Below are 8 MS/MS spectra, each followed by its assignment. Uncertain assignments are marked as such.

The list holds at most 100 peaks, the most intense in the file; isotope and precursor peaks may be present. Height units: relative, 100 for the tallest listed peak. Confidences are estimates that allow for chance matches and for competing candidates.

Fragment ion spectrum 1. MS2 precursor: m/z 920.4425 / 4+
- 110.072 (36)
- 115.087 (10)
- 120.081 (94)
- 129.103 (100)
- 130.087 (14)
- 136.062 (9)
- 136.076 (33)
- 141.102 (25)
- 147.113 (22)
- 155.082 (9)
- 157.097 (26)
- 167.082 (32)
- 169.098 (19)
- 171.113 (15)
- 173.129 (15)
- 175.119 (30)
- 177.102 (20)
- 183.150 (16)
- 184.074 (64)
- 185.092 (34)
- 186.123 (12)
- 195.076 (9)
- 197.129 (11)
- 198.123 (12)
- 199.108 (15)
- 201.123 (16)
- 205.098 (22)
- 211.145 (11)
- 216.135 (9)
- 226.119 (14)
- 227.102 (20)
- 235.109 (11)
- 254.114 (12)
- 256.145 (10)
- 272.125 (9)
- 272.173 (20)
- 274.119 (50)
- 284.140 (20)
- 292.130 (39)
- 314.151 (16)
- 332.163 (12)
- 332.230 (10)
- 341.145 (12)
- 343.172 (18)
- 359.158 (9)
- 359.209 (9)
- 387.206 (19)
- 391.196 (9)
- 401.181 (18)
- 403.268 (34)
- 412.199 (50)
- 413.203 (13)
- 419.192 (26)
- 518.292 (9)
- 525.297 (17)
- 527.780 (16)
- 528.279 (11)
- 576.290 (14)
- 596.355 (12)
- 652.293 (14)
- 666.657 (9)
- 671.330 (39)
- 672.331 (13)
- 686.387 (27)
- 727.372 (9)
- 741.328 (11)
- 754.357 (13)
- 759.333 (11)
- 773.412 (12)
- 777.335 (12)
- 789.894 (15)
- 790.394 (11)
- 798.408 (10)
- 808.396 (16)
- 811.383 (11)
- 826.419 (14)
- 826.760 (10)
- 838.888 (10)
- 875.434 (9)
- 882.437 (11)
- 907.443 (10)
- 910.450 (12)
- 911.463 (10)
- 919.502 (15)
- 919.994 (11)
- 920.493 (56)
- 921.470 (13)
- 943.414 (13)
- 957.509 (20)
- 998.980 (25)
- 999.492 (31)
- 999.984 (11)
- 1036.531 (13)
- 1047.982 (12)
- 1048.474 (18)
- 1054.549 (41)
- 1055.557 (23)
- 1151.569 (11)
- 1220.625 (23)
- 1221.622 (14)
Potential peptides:
#1 GFSLPWQINDGVLGVPSFSPSSSPS[+79.9663]PPSSPADAGKK as its M+1 isotope - likely, 70%
#2 GFSLPWQIN[+0.9840]DGVLGVPSFSPSSSPS[+79.9663]PPSSPADAGKK - unlikely, 10%
The extra dalton could be deamidation or an isotope peak.
Fragment matches for the leading candidate: 147.11: y1, 332.23: y3, 403.27: y4, 518.29: y5, 686.39: y7, 773.41: y8, 387.21: y8++, 957.51: y10, 1054.55: y11, 527.78: y11++, 838.89: y17++, 1047.98: y21++, 205.10: b2, 292.13: b3, 129.10: y1-H2O, 130.09: y1-NH3, 1036.53: y11-H2O, 1220.63: y13-H3PO4, 789.89: y17-H3PO4++, 998.98: y21-H3PO4++, 274.12: b3-H2O, 798.41: b7-H2O, 177.10: a2, 272.13: internal-DGV, 314.15: internal-PSF-H2O, 332.16: internal-PSF, 359.16: internal-SPSS, 412.20: internal-PWQ, 419.19: internal-PSFS, 754.36: internal-PWQIND, 120.08: imm F, 413.20: internal-PWQ isotope, 528.28: y11++ isotope, 790.39: y17-H3PO4++ isotope, 1055.56: y11 isotope, 1221.62: y13-H3PO4 isotope

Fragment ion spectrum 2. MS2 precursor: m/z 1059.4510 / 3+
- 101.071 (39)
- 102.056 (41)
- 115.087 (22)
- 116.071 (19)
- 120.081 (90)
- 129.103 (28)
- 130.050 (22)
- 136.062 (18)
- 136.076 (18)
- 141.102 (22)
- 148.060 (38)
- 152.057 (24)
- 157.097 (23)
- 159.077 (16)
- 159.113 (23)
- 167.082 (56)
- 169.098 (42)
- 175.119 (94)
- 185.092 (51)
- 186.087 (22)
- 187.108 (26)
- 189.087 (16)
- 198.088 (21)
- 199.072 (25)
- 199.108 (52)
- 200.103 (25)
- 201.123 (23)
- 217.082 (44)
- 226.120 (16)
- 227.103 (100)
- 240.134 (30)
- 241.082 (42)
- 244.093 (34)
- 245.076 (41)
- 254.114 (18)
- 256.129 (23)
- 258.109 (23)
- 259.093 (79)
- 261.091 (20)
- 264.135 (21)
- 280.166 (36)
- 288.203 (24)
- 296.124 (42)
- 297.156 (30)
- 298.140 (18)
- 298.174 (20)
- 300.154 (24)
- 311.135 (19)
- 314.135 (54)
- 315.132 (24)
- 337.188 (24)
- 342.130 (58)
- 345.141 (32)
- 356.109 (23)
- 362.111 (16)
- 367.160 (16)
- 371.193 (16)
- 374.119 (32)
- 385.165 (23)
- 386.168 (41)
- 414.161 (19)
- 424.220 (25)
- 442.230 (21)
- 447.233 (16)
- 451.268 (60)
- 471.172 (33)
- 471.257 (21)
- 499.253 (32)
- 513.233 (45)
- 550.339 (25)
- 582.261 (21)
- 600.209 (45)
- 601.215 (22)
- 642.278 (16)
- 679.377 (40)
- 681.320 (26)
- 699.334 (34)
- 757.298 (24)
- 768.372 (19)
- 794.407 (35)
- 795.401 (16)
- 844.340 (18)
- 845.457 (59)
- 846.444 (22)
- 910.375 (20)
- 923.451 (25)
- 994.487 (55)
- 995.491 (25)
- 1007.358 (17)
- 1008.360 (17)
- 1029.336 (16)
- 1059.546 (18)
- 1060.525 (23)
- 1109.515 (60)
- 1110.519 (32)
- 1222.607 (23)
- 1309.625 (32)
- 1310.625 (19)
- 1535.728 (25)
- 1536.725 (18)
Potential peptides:
#1 SVS[+79.9663]EQSVPESAQEDSPESLDAEDEVYIR as its M+1 isotope - unlikely, 35%
#2 S[+79.9663]VSEQSVPESAQEDSPESLDAEDEVYIR as its M+1 isotope - unlikely, 25%
#3 SVSEQS[+79.9663]VPESAQEDSPESLDAEDEVYIR as its M+1 isotope - unlikely, 20%
#4 SVSEQSVPESAQEDS[+79.9663]PESLDAEDEVYIR as its M+1 isotope - unlikely, 5%
These differ only in where the modification sits.
Fragment matches for the leading candidate: 175.12: y1, 288.20: y2, 451.27: y3, 550.34: y4, 679.38: y5, 794.41: y6, 923.45: y7, 994.49: y8, 1109.52: y9, 1222.61: y10, 1309.63: y11, 1535.73: y13, 768.37: y13++, 187.11: b2, 169.10: b2-H2O, 256.13: b3-H3PO4, 513.23: b5-H3PO4, 699.33: b7-H3PO4, 159.11: a2, 296.12: internal-PES-H2O, 300.15: internal-LDA, 314.14: internal-PES, 345.14: internal-EQS, 356.11: internal-EDE-H2O, 374.12: internal-EDE, 642.28: internal-PESAQE, 101.07: imm Q, 102.06: imm E, 136.08: imm Y, 995.49: y8 isotope, 1110.52: y9 isotope, 1310.63: y11 isotope, 1536.73: y13 isotope

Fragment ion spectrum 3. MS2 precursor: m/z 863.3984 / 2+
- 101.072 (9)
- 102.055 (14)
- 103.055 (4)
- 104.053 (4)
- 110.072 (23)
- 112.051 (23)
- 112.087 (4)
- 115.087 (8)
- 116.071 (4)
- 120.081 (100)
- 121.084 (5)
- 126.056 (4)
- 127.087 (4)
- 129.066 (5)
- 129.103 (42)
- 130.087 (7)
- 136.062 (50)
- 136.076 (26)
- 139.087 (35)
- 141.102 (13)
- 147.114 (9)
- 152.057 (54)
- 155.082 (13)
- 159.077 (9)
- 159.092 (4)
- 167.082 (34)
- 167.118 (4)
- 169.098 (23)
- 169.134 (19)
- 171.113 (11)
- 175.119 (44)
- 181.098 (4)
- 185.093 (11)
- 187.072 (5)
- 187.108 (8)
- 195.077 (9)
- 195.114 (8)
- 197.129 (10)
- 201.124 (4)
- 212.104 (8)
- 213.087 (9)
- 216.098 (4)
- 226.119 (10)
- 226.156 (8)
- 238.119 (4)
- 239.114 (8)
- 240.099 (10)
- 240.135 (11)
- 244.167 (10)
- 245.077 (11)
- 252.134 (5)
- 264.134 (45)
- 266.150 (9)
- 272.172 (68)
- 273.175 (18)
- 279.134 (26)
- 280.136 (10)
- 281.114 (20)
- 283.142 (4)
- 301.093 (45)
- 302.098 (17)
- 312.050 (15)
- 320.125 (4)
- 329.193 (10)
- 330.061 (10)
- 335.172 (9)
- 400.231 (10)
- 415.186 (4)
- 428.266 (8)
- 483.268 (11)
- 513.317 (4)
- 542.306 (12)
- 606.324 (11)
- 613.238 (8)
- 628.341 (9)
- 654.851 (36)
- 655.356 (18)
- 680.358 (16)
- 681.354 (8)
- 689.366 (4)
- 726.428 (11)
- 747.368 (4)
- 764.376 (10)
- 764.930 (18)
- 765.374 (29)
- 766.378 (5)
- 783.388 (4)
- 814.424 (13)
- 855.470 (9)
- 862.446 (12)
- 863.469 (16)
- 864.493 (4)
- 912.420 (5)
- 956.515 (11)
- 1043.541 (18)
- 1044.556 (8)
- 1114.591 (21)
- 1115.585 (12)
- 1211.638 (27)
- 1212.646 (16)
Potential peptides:
#1 SYS[+79.9663]PPASTEAINGPVR - likely, 70%
#2 S[+79.9663]YSPPASTEAINGPVR - unlikely, 25%
These differ only in where the modification sits.
Fragment matches for the leading candidate: 175.12: y1, 428.27: y4, 542.31: y5, 726.43: y7, 855.47: y8, 956.52: y9, 1043.54: y10, 1114.59: y11, 1211.64: y12, 606.32: y12++, 654.85: y13++, 689.37: y14-H3PO4++, 320.13: b3-H3PO4, 102.06: imm E, 112.09: imm R-NH3, 136.08: imm Y, 655.36: y13++ isotope, 1115.59: y11 isotope, 1212.65: y12 isotope

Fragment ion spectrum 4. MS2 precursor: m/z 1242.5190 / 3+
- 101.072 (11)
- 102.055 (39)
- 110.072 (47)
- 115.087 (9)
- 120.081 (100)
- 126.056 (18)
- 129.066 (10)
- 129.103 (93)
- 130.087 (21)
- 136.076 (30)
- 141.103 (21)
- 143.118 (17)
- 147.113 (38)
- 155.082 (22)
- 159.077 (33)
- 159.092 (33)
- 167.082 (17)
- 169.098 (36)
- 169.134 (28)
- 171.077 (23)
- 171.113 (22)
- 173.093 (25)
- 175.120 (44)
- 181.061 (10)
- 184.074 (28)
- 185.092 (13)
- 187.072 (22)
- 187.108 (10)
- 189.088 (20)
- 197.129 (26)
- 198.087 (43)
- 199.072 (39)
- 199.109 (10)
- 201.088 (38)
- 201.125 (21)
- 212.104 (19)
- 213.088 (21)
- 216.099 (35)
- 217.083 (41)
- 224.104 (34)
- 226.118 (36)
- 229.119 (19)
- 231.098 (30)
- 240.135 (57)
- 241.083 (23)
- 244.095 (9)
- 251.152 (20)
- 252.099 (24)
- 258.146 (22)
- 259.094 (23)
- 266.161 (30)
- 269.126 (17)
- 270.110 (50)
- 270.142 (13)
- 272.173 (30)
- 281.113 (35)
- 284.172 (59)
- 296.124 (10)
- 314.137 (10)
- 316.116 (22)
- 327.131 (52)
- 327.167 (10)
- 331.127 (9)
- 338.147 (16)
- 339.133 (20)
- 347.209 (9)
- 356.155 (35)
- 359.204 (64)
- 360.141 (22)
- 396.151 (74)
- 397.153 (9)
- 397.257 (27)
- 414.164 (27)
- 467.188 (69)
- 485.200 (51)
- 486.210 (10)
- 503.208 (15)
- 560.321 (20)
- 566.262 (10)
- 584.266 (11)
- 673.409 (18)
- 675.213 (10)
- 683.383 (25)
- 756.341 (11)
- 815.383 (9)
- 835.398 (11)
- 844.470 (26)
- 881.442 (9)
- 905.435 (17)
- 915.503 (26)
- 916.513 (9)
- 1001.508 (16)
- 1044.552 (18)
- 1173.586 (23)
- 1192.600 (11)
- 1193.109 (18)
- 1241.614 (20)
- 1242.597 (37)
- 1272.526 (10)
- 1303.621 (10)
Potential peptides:
#1 ESAGSAVSESENWQTYEDGS[+79.9663]DLEEEAGNLYLHK as its M+1 isotope - unlikely, 30%
#2 ESAGSAVS[+79.9663]ESENWQTYEDGSDLEEEAGNLYLHK as its M+1 isotope - unlikely, 20%
#3 ESAGSAVSES[+79.9663]ENWQTYEDGSDLEEEAGNLYLHK as its M+1 isotope - unlikely, 15%
#4 ESAGSAVSESENWQT[+79.9663]YEDGSDLEEEAGNLYLHK as its M+1 isotope - unlikely, 15%
These differ only in where the modification sits.
Fragment matches for the leading candidate: 147.11: y1, 284.17: y2, 397.26: y3, 560.32: y4, 673.41: y5, 844.47: y7, 915.50: y8, 1044.55: y9, 1173.59: y10, 217.08: b2, 503.21: b6, 129.10: y1-H2O, 130.09: y1-NH3, 266.16: y2-H2O, 199.07: b2-H2O, 270.11: b3-H2O, 327.13: b4-H2O, 414.16: b5-H2O, 485.20: b6-H2O, 584.27: b7-H2O, 102.06: a1, 189.09: a2, 198.09: internal-SAG-H2O, 216.10: internal-SAG, 240.14: internal-SAV-H2O, 258.15: internal-SAV, 331.13: internal-SEN, 101.07: imm Q, 110.07: imm H, 136.08: imm Y, 159.09: imm W, 916.51: y8 isotope

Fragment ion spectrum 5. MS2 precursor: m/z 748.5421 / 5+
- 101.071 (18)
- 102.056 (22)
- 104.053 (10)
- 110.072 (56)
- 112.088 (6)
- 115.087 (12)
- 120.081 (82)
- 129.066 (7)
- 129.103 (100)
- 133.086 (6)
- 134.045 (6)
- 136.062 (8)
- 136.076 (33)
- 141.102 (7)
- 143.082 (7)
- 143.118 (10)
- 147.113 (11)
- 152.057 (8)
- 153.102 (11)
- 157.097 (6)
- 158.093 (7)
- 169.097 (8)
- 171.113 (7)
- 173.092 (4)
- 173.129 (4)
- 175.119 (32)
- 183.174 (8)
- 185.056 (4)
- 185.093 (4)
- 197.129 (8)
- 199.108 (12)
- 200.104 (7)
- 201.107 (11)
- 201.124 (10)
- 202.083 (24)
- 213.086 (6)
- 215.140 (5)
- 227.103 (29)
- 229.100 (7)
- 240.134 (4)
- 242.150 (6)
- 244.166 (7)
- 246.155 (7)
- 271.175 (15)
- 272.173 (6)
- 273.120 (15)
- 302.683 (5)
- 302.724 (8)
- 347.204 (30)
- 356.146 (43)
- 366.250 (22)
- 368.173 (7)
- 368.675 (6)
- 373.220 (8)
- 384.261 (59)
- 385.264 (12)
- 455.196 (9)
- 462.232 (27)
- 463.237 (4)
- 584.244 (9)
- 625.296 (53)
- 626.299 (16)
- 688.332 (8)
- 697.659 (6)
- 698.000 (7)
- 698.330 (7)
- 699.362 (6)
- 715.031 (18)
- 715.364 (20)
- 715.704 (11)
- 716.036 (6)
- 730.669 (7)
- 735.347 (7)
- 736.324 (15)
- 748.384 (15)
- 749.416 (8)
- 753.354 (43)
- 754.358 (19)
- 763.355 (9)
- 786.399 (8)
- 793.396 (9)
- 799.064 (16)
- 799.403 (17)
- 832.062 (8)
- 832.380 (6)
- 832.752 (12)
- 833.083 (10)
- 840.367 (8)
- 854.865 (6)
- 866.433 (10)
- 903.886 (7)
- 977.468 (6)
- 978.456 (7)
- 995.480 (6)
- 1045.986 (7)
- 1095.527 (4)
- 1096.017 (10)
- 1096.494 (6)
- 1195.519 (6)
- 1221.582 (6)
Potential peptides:
#1 AAKLPS[+79.9663]EGGSGHDAHQLEEGHVPMPEEIQYDTAR as its M+2 isotope - possible, 50%
#2 AAKLPSEGGS[+79.9663]GHDAHQLEEGHVPMPEEIQYDTAR as its M+2 isotope - unlikely, 35%
These differ only in where the modification sits.
Fragment matches for the leading candidate: 175.12: y1, 246.16: y2, 347.20: y3, 462.23: y4, 625.30: y5, 753.35: y6, 866.43: y7, 995.48: y8, 1221.58: y10, 143.08: b2, 271.18: b3, 384.26: b4, 158.09: y1-NH3, 735.35: y6-H2O, 736.32: y6-NH3, 368.17: y6-H2O++, 977.47: y8-H2O, 978.46: y8-NH3, 366.25: b4-H2O, 1045.99: b21-H3PO4++, 1095.53: b22-H3PO4++, 115.09: a2, 202.08: internal-GGS, 356.15: internal-PEE, 455.20: internal-PMPE, 101.07: imm Q, 102.06: imm E, 104.05: imm M, 110.07: imm H, 112.09: imm R-NH3, 136.08: imm Y, 368.68: y6-H2O++ isotope, 385.26: b4 isotope, 463.24: y4 isotope, 626.30: y5 isotope, 754.36: y6 isotope

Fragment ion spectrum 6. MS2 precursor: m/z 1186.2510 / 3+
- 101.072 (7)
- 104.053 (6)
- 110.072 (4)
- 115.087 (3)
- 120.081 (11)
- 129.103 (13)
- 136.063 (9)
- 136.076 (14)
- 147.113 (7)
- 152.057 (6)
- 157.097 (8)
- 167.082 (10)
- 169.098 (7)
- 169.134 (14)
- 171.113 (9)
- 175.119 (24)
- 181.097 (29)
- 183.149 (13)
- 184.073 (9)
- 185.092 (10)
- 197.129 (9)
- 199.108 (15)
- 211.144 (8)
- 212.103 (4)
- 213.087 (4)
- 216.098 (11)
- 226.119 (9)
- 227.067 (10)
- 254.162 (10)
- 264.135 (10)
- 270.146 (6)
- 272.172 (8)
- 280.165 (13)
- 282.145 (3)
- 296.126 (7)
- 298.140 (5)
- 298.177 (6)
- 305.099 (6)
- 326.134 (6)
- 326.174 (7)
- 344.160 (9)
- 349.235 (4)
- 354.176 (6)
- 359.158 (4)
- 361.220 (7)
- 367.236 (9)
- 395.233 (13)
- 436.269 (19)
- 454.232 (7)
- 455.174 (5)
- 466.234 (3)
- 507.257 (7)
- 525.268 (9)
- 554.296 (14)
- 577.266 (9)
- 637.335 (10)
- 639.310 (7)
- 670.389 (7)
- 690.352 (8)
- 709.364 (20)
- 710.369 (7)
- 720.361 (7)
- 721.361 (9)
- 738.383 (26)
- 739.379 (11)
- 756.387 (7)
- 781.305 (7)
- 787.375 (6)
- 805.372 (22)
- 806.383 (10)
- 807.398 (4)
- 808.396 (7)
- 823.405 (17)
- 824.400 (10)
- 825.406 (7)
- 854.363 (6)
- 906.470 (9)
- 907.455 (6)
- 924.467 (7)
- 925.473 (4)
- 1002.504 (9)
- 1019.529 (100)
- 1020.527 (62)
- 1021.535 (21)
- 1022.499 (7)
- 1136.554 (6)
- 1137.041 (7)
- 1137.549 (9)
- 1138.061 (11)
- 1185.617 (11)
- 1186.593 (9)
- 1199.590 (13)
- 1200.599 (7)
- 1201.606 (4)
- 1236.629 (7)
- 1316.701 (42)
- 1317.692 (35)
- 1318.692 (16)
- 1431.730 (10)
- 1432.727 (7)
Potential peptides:
#1 T[+79.9663]TSSLANVSVPSPLPTYSQLDPTVPVNGGYASVR as its M+2 isotope - unlikely, 30%
#2 TTSS[+79.9663]LANVSVPSPLPTYSQLDPTVPVNGGYASVR as its M+2 isotope - unlikely, 25%
#3 TT[+79.9663]SSLANVSVPSPLPTYSQLDPTVPVNGGYASVR as its M+2 isotope - unlikely, 15%
#4 TTS[+79.9663]SLANVSVPSPLPTYSQLDPTVPVNGGYASVR as its M+2 isotope - unlikely, 15%
These differ only in where the modification sits.
Fragment matches for the leading candidate: 175.12: y1, 361.22: y3, 709.36: y7, 823.41: y8, 1019.53: y10, 1316.70: y13, 1431.73: y14, 854.36: b8, 1002.50: y10-NH3, 185.09: b2-H3PO4, 359.16: b4-H3PO4, 756.39: b8-H3PO4, 264.14: internal-PSP-H2O, 280.17: internal-SPL-H2O, 282.15: internal-PSP, 298.18: internal-SPL, 326.17: internal-LDP, 454.23: internal-QLDP, 577.27: internal-PTYSQ, 690.35: internal-PTYSQL, 101.07: imm Q, 136.08: imm Y, 710.37: y7 isotope, 1020.53: y10 isotope, 1021.54: y10 2nd isotope, 1432.73: y14 isotope

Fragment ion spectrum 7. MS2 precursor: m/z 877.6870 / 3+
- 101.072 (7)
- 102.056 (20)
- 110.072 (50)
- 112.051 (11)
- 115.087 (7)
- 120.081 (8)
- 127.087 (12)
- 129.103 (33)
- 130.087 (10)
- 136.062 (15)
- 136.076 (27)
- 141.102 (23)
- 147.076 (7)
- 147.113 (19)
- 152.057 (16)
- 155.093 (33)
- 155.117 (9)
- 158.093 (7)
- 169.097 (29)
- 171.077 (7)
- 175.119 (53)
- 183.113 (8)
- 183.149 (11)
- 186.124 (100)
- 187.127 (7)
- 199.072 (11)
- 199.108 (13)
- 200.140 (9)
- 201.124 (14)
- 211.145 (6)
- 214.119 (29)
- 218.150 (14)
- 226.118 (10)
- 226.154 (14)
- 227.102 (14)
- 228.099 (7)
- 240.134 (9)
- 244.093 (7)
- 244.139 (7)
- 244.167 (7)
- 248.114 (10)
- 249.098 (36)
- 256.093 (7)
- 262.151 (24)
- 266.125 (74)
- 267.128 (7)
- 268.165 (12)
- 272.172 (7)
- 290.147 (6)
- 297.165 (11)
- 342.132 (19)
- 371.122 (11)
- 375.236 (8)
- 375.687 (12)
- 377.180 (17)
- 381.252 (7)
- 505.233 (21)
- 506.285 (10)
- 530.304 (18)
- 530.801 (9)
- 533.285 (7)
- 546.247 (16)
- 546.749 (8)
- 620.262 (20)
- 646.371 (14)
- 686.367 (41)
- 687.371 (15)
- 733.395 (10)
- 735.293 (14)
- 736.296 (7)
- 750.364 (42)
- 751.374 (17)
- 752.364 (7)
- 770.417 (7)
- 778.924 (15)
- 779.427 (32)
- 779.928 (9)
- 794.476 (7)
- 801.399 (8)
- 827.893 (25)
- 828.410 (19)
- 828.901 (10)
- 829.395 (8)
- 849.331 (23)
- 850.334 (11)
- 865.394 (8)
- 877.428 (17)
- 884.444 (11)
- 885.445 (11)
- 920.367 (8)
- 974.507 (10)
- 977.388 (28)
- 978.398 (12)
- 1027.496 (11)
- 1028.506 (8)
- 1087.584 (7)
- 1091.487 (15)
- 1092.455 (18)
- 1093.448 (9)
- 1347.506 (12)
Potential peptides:
#1 HQPLGLST[+79.9663]ASIGS[+79.9663]EDGANDDQSDR as its M+1 isotope - possible, 45%
#2 HQPLGLSTAS[+79.9663]IGS[+79.9663]EDGANDDQSDR as its M+1 isotope - possible, 45%
#3 HQPLGLS[+79.9663]TASIGS[+79.9663]EDGANDDQSDR as its M+1 isotope - unlikely, 5%
These differ only in where the modification sits.
Fragment matches for the leading candidate: 175.12: y1, 290.15: y2, 377.18: y3, 505.23: y4, 620.26: y5, 735.29: y6, 849.33: y7, 920.37: y8, 977.39: y9, 266.13: b2, 533.29: b5, 646.37: b6, 733.40: b7, 158.09: y1-NH3, 1347.51: y13-H3PO4, 248.11: b2-H2O, 249.10: b2-NH3, 974.51: b10-H3PO4, 1087.58: b11-H3PO4, 244.09: internal-DGA, 268.17: internal-PLG, 381.25: internal-PLGL, 101.07: imm Q, 102.06: imm E, 110.07: imm H, 267.13: b2 isotope, 736.30: y6 isotope, 850.33: y7 isotope, 978.40: y9 isotope

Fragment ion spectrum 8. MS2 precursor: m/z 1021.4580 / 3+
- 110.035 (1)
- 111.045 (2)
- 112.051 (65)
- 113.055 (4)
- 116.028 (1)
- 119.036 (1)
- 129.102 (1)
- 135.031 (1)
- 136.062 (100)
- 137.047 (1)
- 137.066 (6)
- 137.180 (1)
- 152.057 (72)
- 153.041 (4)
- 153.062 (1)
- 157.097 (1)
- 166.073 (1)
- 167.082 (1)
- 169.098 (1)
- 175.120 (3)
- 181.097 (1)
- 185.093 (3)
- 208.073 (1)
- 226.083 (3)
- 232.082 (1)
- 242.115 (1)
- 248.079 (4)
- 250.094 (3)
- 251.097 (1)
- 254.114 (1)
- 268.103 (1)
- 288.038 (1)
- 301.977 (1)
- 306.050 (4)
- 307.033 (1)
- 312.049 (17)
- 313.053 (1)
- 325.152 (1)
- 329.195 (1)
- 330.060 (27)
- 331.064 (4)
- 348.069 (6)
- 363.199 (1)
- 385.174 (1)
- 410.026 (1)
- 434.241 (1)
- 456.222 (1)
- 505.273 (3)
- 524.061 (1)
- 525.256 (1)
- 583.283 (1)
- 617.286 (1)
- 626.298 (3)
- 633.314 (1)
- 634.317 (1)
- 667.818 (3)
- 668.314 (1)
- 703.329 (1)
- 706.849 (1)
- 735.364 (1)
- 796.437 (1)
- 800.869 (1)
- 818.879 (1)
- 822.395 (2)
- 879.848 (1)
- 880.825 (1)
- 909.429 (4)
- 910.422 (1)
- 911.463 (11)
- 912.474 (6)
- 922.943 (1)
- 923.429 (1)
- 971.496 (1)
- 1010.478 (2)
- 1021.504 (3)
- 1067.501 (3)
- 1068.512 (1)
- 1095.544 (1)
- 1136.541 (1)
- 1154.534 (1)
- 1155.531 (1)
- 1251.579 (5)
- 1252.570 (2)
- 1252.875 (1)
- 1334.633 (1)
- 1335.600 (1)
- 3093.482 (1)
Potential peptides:
#1 ATRPTPTADPSSTTSSAT[+79.9663]PSGTSSTEAASTR as its M+1 isotope - likely, 80%
Fragment matches: 175.12: y1, 363.20: y3, 434.24: y4, 505.27: y5, 634.32: y6, 735.36: y7, 822.40: y8, 909.43: y9, 1010.48: y10, 1067.50: y11, 1154.53: y12, 1251.58: y13, 626.30: y13++, 329.20: b3, 796.44: b8, 911.46: b9, 1095.54: b11, 617.29: y6-NH3, 525.26: y11-H2O++, 1334.63: y14-H3PO4, 667.82: y14-H3PO4++, 703.33: y15-H3PO4++, 583.28: b12-NH3++, 633.31: b13-H2O++, 668.31: y14-H3PO4++ isotope, 912.47: b9 isotope, 1068.51: y11 isotope, 1155.53: y12 isotope

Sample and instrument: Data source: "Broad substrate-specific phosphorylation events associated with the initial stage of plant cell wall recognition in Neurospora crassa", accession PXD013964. Derived from Neurospora crassa. Digestion: trypsin. Acquisition was done on Q Exactive.